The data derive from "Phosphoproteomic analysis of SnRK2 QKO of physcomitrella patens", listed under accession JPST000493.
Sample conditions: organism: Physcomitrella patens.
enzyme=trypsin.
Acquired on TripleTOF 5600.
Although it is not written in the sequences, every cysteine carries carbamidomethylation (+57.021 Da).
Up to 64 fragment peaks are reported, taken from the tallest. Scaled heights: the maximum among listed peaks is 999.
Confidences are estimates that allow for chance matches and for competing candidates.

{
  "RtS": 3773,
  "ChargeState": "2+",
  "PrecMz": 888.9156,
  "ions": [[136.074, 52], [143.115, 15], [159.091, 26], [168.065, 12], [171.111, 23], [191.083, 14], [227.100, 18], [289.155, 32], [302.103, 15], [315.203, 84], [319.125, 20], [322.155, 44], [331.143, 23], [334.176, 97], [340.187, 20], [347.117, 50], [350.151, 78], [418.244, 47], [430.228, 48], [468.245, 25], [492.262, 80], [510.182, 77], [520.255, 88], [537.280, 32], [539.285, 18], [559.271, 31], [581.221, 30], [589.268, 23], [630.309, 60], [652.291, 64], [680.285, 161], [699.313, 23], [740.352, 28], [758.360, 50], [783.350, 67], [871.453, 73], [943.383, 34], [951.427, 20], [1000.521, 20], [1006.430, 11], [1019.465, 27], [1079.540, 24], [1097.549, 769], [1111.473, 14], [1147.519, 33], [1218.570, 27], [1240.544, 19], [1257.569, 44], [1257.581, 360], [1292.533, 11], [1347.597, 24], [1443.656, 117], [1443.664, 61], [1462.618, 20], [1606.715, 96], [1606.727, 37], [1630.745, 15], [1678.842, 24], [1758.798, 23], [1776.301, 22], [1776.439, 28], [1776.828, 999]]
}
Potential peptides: {"AVYWCPELQAEDPAK": "high"}
Calculated monoisotopic mass: 1775.8189 Da
Precursor error: -1.3 ppm
Matched intensity: 85%
Cleavages seen: 11 of 14
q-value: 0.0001
Measured neutral mass: 1775.817 Da
Residues the ladder does not order: A1-V2, P6-E7, P13-A14
Annotation:
parent 1776.828
y10 1097.549
y11 1257.581
b5 680.285
y12 1443.656
b3 334.176
y13 1606.715
b4 520.255
y3 315.203
a4 492.262
int. YW 350.151
int. YWC 510.182
y8 871.453
a5 652.291
y6 630.309
imm(Y) 136.074
int. WC 347.117
y7 758.360
y4 430.228
int. YW-CO 322.155
b9 1147.519
y5 559.271
y7-H2O 740.352
b8 1019.465
b10 1218.570
imm(W) 159.091
int. PELQ 468.245
b11 1347.597
y10-H2O 1079.540
b2 171.111
int. PEL 340.187
int. WC-CO 319.125
b12 1462.618
y11-NH3 1240.544
int. PELQA 539.285
b14 1630.745